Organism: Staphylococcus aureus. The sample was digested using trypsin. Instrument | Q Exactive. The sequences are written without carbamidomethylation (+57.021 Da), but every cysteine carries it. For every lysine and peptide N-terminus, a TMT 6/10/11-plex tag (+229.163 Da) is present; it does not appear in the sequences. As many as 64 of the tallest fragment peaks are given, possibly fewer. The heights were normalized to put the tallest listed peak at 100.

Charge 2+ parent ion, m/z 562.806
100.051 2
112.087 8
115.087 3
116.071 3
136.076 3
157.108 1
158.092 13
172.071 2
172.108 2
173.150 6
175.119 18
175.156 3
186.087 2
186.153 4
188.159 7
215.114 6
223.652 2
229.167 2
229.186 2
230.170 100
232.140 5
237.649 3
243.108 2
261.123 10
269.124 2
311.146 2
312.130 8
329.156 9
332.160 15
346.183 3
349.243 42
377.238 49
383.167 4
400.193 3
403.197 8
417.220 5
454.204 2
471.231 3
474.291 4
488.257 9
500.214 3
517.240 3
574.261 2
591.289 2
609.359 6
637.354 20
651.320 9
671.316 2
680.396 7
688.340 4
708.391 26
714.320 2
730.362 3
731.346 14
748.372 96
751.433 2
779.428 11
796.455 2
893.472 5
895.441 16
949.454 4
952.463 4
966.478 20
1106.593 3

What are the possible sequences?
FPYAANGR (secure, 99%)

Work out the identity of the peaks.
immonium R-NH3 112.087; immonium Y 136.076; y1-H2O 157.108; y1-NH3 158.092; int(NG) 172.071; y1 175.119; int(AN) 186.087; y2-NH3 215.114; whole tag 230.170; y2 232.140; int(ANG) 243.108; int(PY) 261.123; y3-NH3 329.156; int(PYA) 332.160; y3 346.183; a1 349.243; b1 377.238; y4-NH3 400.193; int(PYAA) 403.197; y4 417.220; y5-NH3 471.231; b2 474.291; y5 488.257; int(PYAAN) 517.240; int(PYAANG) 574.261; a3 609.359; b3 637.354; y6 651.320; a4 680.396; b4 708.391; y7-NH3 731.346; y7 748.372; a5 751.433; b5 779.428; b6 893.472

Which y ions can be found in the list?
y1, y2, y3, y4, y5, y6 and y7.

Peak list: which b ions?
b1, b2, b3, b4, b5 and b6.

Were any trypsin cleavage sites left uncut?
No, none.